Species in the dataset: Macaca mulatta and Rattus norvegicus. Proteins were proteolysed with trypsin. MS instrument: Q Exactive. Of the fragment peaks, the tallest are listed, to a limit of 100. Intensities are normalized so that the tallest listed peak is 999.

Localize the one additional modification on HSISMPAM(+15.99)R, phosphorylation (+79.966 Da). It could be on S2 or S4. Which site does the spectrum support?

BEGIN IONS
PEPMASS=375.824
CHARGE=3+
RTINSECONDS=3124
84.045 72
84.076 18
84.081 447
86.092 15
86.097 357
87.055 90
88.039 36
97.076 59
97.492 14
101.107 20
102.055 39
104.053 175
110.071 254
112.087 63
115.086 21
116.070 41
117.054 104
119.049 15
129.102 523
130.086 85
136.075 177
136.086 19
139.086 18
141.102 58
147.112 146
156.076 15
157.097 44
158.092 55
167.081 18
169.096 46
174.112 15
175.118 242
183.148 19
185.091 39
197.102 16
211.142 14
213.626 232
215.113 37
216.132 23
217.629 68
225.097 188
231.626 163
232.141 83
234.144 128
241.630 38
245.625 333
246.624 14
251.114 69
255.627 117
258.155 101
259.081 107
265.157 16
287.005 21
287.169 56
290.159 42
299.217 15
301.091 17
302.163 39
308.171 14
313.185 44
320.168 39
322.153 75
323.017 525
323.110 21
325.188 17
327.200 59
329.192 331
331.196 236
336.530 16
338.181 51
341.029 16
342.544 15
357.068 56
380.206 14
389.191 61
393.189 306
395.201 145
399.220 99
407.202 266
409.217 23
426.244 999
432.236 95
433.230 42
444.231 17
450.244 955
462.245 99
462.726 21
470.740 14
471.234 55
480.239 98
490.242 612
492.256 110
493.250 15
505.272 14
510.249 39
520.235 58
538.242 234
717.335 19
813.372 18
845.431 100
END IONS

b2 at 225.097 and b3 at 338.181: consistent with S4, not with S2. The modification is located at S4, i.e. HSIS(+79.97)MPAM(+15.99)R.

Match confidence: very strong
Annotation: y4-CH4SO = 426.24; y4 = 490.24; imm(L/I) = 86.10; y4++ = 245.63; y3-CH4SO = 329.19; y3 = 393.19; b4-H3PO4 = 407.20; imm(H) = 110.07; y1 = 175.12; b5-H3PO4 = 538.24; y4-CH4SO++ = 213.63; b2 = 225.10; imm(M) = 104.05; y2-CH4SO = 258.16; y2 = 322.15; imm(R-NH3) = 112.09; y1-NH3 = 158.09; b3 = 338.18; b3-H2O = 320.17